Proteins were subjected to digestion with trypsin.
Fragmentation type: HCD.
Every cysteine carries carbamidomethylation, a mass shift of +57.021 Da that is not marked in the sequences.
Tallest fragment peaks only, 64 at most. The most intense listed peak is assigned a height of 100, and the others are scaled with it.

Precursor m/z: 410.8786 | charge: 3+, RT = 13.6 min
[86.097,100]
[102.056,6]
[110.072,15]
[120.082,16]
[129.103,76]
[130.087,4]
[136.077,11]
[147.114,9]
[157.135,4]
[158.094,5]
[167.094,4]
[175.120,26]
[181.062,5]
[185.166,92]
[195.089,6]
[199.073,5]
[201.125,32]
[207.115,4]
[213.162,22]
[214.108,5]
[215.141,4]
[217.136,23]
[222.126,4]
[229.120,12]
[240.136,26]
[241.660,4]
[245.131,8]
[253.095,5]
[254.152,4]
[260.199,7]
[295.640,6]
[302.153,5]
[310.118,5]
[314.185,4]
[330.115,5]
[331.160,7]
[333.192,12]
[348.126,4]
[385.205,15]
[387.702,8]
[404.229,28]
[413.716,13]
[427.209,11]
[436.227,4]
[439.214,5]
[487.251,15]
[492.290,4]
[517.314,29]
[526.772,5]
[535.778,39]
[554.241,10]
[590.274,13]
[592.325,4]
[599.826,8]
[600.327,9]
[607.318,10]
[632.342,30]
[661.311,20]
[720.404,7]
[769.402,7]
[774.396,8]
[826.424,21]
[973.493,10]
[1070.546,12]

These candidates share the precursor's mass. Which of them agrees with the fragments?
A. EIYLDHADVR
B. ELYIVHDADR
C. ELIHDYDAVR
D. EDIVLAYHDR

Chosen: D (EDIVLAYHDR). Matched ions (b and y): 1 for A, 1 for B, 1 for C and 9 for D.

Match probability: 0.99
Interpreted peaks: 86.097: imm(L/I), 175.120: y1, 661.311: y5, 110.072: imm(H), 590.274: y4, 427.209: y3, 136.077: imm(Y), 774.396: y6, 387.702: y6++, 331.160: y5++, 295.640: y4++, 102.056: a1, 158.094: y1-NH3, 214.108: y3++